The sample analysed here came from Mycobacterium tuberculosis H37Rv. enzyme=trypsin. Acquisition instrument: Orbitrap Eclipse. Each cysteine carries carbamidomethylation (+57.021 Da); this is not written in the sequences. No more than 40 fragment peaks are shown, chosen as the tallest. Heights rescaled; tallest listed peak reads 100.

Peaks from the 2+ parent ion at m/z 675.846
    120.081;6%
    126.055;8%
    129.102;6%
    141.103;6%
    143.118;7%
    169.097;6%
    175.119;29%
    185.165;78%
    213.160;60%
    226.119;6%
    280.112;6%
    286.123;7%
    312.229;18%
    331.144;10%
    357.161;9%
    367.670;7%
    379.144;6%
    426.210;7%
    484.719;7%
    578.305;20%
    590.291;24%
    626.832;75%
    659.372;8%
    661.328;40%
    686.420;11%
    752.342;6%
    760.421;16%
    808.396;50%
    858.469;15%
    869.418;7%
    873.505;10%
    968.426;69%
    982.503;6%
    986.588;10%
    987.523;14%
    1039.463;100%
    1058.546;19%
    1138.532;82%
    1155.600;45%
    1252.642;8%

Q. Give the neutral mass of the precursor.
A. That works out to 1349.677 Da: (m/z − 1.00728) × 2.

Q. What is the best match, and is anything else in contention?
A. VIVACFASNVDR
Estimated probability: 99%

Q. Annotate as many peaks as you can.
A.
120.081 → immonium F
175.119 → y1+
185.165 → a2+
213.160 → b2+
312.229 → b3+
331.144 → internal VAC
379.144 → internal ACF
484.719 → y8++
590.291 → y5+
661.328 → y6+
808.396 → y7+
968.426 → y8+
1039.463 → y9+
1138.532 → y10+
Looks chimeric with: VAPGMAPQSTVLLTTADKPK (3+, m/z 675.71): y6+ 659.372, y7+ 760.421, y8+ 873.505, y9+ 986.588